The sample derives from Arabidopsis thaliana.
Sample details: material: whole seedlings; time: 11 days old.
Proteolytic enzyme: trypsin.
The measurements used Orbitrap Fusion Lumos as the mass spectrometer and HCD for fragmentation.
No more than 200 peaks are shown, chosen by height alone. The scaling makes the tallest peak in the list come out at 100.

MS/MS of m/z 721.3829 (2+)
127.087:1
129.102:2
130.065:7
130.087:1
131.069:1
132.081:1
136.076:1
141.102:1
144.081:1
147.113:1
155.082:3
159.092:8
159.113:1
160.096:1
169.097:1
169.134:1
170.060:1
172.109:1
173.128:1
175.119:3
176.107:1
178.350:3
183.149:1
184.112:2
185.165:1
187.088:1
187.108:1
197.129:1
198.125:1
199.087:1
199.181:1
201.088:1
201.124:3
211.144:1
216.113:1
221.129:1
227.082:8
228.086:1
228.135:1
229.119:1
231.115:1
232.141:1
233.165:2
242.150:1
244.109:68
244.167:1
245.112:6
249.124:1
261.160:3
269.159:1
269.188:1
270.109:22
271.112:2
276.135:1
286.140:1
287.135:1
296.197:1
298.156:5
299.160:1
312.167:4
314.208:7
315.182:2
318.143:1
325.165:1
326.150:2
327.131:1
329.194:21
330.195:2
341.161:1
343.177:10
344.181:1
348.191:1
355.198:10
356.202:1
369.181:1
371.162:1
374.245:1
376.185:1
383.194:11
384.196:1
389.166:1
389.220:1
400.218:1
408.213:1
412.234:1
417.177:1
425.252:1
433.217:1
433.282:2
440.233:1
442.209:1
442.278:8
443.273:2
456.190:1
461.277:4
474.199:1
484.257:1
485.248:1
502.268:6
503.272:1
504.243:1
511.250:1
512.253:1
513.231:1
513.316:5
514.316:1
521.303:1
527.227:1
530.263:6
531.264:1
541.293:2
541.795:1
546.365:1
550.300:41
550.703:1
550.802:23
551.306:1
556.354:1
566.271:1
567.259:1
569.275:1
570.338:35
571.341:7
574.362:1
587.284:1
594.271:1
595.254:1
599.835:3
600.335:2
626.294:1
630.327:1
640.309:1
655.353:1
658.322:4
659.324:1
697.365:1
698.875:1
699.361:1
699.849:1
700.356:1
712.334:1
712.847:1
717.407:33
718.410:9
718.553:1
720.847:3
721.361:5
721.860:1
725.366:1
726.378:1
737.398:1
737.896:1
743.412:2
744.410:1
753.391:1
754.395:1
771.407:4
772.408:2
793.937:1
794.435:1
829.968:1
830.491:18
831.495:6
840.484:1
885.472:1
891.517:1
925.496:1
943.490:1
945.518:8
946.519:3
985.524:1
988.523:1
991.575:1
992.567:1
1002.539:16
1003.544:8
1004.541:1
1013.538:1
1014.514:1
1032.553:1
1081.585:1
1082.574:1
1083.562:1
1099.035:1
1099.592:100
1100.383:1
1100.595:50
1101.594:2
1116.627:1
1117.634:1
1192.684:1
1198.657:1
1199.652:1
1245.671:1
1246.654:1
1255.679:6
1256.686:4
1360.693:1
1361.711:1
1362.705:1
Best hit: WGVPGDLFGALPGR
Posterior probability: 99%
Competing matches: nothing close
PTMs: none
Chemical formula: C68H100N18O17
Mass error: -0.1 ppm
Bonds covered: 13 of 13
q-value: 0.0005
Cleavage: one end was not made by the enzyme
Order taken from the database: none
Peak annotations: 175.119 y1 +R, 232.141 y2 +G, 329.194 y3 +P, 442.278 y4 +L, 513.316 y5 +A, 570.338 y6 +G, 717.407 y7 +F, 830.491 y8 +L, 945.518 y9 +D, 1002.539 y10 +G, 1099.592 y11 +P, 550.300 y11^2+, 1198.657 y12 +V, 599.835 y12^2+, 1255.679 y13 +G, 244.109 b2 +WG, 343.177 b3 +V, 440.233 b4 +P, 725.366 b7 +GDL, 312.167 y3-NH3, 425.252 y4-NH3, 1081.585 y11-H2O, 1082.574 y11-NH3, 541.293 y11-H2O^2+, 325.165 b3-H2O, 594.271 b6-H2O, 216.113 a2, 315.182 a3, 412.234 a4, 697.365 a7, 127.087 internal-PG-CO, 155.082 internal-PG, 169.134 internal-VP-CO, 183.149 internal-LP-CO, 197.129 internal-VP, 201.124 internal-DL-CO, 211.144 internal-LP, 229.119 internal-DL, 233.165 internal-LF-CO, 242.150 internal-GAL, 261.160 internal-LF, 270.109 internal-PGD, 276.135 internal-FGA, 286.140 internal-GDL, 369.181 internal-VPGD, 376.185 internal-DLF, 383.194 internal-PGDL, 389.220 internal-LFGA, 530.263 internal-PGDLF, 587.284 internal-PGDLFG, 159.092 Imm-W, 160.096 Imm-W iso1, 245.112 b2 iso1, 271.112 internal-PGD iso1, 330.195 y3 iso1, 344.181 b3 iso1, 384.196 internal-PGDL iso1, 514.316 y5 iso1, 531.264 internal-PGDLF iso1, 541.795 y11-H2O^2+ iso1, 550.802 y11^2+ iso1, 551.306 y11^2+ iso2, 571.341 y6 iso1, 600.335 y12^2+ iso1, 718.410 y7 iso1, 831.495 y8 iso1, 946.519 y9 iso1, 1003.544 y10 iso1, 1004.541 y10 iso2, 1100.595 y11 iso1, 1101.594 y11 iso2, 1199.652 y12 iso1, 1256.686 y13 iso1